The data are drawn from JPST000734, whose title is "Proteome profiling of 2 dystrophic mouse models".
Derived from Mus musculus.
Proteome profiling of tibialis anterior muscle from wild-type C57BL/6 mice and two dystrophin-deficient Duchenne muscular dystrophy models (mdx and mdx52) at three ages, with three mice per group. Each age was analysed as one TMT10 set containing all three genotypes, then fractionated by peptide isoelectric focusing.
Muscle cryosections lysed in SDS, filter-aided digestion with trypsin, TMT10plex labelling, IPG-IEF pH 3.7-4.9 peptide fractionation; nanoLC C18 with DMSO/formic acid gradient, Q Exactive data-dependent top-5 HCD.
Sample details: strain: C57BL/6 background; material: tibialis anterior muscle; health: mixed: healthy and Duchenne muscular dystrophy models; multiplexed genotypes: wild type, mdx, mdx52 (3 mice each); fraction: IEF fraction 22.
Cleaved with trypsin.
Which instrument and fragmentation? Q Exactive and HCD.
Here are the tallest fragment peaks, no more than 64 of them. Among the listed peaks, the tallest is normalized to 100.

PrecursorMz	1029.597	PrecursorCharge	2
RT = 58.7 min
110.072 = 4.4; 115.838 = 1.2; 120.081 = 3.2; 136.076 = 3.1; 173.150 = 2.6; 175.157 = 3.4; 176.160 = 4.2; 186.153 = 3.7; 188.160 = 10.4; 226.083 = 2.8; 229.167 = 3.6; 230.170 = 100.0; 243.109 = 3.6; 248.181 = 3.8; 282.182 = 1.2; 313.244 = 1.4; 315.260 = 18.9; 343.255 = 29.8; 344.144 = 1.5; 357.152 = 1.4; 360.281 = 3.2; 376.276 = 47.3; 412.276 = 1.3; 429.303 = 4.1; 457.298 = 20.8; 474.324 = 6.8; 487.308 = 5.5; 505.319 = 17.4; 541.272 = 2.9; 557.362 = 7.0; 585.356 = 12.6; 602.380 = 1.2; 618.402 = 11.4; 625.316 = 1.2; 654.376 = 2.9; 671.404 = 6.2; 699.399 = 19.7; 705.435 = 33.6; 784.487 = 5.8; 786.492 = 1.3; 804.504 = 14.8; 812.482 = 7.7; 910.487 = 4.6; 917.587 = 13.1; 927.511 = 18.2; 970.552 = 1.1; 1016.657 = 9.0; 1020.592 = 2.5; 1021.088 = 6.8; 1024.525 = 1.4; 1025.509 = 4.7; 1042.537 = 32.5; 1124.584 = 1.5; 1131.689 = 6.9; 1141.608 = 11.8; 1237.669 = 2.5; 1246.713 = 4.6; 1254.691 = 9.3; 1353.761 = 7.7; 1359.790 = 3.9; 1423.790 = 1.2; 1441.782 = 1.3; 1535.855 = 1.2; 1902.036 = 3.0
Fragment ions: {"tag ion": 230.170, "internal NQ": 243.109, "a1": 315.260, "b1": 343.255, "internal LN[+0.9840]D": 344.144, "internal NQN": 357.152, "y1": 376.276, "a2": 429.303, "b2": 457.298, "y2-H2O": 487.308, "y2": 505.319, "a3": 557.362, "b3": 585.356, "y3": 618.402, "a4": 671.404, "b4": 699.399, "y4": 705.435, "a5": 784.487, "y5-H2O": 786.492, "y5": 804.504, "b5": 812.482, "b6-NH3": 910.487, "y6": 917.587, "b6": 927.511, "y7": 1016.657, "p-H2O 2+": 1020.592, "p-NH3 2+": 1021.088, "b7-H2O": 1024.525, "b7-NH3": 1025.509, "b7": 1042.537, "b8-NH3": 1124.584, "y8": 1131.689, "b8": 1141.608, "b9-NH3": 1237.669, "y9": 1246.713, "b9": 1254.691, "b10": 1353.761, "y10": 1359.790, "b12-H2O": 1535.855}
Plausible peptides:
1. [+229.1629]-LNQNLN[+0.9840]DVLVSLEK[+229.1629] [near certain, 99%]
Modifications: a TMT 6/10/11-plex tag on the N-terminus, deamidation on N6 and a TMT 6/10/11-plex tag on K14
Calculated monoisotopic mass: 2057.1774 Da
From protein: Myc box-dependent-interacting protein 1 (Bin1, O08539)
Protein's organism: Mus musculus
Neutral mass: 2057.179 Da
Residues the ladder does not order: none